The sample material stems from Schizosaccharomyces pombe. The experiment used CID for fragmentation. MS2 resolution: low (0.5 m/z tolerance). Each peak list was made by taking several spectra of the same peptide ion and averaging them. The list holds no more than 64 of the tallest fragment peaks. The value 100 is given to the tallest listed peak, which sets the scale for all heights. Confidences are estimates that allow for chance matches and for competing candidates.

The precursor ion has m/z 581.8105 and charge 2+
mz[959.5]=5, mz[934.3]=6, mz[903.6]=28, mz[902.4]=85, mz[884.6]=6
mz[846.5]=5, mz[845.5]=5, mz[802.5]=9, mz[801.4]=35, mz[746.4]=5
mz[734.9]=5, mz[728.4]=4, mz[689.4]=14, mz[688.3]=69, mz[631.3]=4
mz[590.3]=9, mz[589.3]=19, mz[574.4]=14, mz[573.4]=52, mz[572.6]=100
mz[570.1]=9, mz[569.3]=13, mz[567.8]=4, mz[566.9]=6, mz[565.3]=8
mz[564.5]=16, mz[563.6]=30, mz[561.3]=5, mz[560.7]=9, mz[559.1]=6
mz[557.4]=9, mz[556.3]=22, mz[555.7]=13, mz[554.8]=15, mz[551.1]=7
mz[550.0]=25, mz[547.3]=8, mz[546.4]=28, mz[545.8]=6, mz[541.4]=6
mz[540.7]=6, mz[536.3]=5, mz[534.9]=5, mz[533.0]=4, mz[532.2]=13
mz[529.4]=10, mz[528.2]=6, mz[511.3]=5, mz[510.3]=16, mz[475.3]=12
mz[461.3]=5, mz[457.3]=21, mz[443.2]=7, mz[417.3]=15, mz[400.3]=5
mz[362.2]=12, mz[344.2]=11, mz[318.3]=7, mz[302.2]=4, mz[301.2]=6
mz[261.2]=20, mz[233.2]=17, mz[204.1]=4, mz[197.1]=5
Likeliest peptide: M(ox)ITLVGDVNGK
Confidence: 0.99
Modifications: oxidation on M1
Molecular formula: C49H87N13O17S
Calculated mass: 1161.6064 Da
Explained intensity: 61%
Backbone bonds with an ion: 8 of 10
Protein's organism: Schizosaccharomyces pombe
Order not shown by the fragments: M1-I2, G10-K11
Peak labels: 204.1 (y2), 233.2 (a2), 261.2 (b2), 301.2 (y3-NH3), 318.3 (y3), 344.2 (b3-H2O), 362.2 (b3), 400.3 (y4-NH3), 417.3 (y4), 457.3 (b4-H2O), 475.3 (b4), 532.2 (y5), 556.3 (b5-H2O), 557.4 (b5-H2O M+1), 572.6 (p-H2O^2+), 589.3 (y6), 590.3 (y6 M+1), 631.3 (b6), 688.3 (y7), 689.4 (y7 M+1), 728.4 (b7-H2O), 746.4 (b7), 801.4 (y8), 802.5 (y8 M+1), 845.5 (b8), 884.6 (y9-H2O), 902.4 (y9), 903.6 (y9 M+1), 959.5 (b9)